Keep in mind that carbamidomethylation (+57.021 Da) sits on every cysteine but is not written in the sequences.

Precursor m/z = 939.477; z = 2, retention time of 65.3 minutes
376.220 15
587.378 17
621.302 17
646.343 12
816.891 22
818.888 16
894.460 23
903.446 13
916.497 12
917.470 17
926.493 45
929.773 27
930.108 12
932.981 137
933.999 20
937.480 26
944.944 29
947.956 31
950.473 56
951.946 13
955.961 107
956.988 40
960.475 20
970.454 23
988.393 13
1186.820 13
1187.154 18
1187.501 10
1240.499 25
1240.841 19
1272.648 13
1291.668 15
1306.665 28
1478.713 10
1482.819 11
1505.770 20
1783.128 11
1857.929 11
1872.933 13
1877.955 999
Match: SGGSVNETELIM[Oxidation]GLVIDK
Assignment confidence: about even, 60%
Precursor neutral mass: 1876.939 Da
Assigned peaks: 1877.955 precursor; 587.378 y5

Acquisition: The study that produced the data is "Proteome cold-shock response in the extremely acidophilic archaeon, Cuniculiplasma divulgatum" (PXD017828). Sample species: Cuniculiplasma divulgatum. The sample: strain: S5 (JCM 30642T); material: cells; medium: modified DSMZ medium 88. Enzyme: trypsin.